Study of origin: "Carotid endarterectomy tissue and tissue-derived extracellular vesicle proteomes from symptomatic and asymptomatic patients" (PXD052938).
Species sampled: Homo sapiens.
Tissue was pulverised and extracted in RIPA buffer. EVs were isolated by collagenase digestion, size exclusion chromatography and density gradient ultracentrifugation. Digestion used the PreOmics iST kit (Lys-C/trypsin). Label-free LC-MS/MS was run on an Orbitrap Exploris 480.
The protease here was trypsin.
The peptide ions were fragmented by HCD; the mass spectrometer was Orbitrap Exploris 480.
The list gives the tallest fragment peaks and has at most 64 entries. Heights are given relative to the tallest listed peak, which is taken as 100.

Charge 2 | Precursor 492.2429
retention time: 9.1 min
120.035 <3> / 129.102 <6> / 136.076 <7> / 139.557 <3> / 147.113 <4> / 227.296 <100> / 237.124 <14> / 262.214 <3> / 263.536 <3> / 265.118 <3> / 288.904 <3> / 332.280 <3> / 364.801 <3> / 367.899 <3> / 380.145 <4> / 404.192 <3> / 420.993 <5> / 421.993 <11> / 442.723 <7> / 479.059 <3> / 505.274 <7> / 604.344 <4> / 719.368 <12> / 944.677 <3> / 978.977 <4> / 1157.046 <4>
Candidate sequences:
1. TYDVSRDK [0.98]
PTMs: none
Explained intensity: 27%
Protein: Inter-alpha-trypsin inhibitor heavy chain H1 (ITIH1, P19827)
Location: 259-266
Species: Homo sapiens
Observed mass: 982.471 Da
Termini: one end was not made by the enzyme
Order not shown by the fragments: T1-Y2, S5-D7
Matched peaks: 237.124 is a2, 719.368 is y6, 136.076 is imm. Y, 505.274 is y4, 129.102 is y1-18, 604.344 is y5, 380.145 is b3, 147.113 is y1, 265.118 is b2